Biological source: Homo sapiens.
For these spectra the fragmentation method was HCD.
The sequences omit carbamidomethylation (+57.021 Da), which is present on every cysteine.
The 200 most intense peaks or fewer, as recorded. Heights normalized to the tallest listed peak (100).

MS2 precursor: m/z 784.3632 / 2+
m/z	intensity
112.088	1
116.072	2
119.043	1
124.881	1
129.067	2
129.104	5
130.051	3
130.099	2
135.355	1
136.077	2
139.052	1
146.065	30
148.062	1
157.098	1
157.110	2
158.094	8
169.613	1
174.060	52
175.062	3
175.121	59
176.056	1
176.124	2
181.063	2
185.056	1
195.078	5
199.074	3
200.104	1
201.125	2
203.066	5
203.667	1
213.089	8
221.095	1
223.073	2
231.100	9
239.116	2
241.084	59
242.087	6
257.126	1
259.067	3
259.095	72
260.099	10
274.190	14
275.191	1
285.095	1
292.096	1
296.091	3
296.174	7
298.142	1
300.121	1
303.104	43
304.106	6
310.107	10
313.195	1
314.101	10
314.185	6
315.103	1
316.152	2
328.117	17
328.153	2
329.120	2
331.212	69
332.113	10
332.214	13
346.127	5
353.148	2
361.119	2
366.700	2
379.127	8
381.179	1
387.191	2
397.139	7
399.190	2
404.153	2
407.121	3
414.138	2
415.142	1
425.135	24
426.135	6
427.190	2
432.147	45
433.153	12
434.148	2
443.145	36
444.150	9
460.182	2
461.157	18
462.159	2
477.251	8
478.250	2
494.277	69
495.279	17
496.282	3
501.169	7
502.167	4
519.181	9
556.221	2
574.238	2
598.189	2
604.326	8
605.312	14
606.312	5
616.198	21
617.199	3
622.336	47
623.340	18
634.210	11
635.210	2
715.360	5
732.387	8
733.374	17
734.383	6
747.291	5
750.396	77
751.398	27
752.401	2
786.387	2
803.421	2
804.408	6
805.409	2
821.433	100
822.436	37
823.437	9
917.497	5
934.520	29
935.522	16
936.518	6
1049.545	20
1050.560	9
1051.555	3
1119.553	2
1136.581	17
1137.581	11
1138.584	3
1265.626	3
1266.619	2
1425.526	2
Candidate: ATEESDLAQQYGVR selected as M+1 - 0.90
Elemental formula: C65H103N19O26; Bonds covered: 11 of 13; Taxon: Homo sapiens; Precursor neutral mass: 1566.712 Da (M+1 peak); Residues whose order the peaks leave open: A1-E3
Annotation: 112.088 R-NH3 immonium; 129.104 int GV-CO; 136.077 Y immonium; 157.098 int GV; 157.110 y1-H2O; 158.094 y1-NH3; 175.121 y1; 176.124 y1 13C; 185.056 int SD-H2O; 200.104 int AQ; 203.066 int SD; 213.089 int TE-H2O; 221.095 int YG; 231.100 int TE; 241.084 int EE-H2O; 242.087 int EE-H2O 13C; 257.126 int QQ; 259.095 int EE; 260.099 int EE 13C; 274.190 y2; 275.191 y2 13C; 298.142 int SDL-H2O; 314.101 int ESD-H2O; 314.185 y3-NH3; 315.103 int ESD-H2O 13C; 316.152 int SDL; 328.117 int EES-H2O; 329.120 int EES-H2O 13C; 331.212 y3; 332.113 int ESD; 332.214 y3 13C; 346.127 int EES; 387.191 int SDLA; 461.157 int EESD; 462.159 int EESD 13C; 477.251 y4-NH3; 478.250 y4-NH3 13C; 494.277 y4; 495.279 y4 13C; 496.282 y4 13C2; 605.312 y5-NH3; 606.312 y5-NH3 13C; 622.336 y5; 623.340 y5 13C; 733.374 y6-NH3; 734.383 y6-NH3 13C; 750.396 y6; 751.398 y6 13C; 752.401 y6 13C2; 804.408 y7-NH3; 805.409 y7-NH3 13C; 821.433 y7; 822.436 y7 13C; 823.437 y7 13C2; 917.497 y8-NH3; 934.520 y8; 935.522 y8 13C; 936.518 y8 13C2; 1049.545 y9; 1119.553 y10-NH3; 1136.581 y10; 1137.581 y10 13C; 1138.584 y10 13C2; 1265.626 y11; 1266.619 y11 13C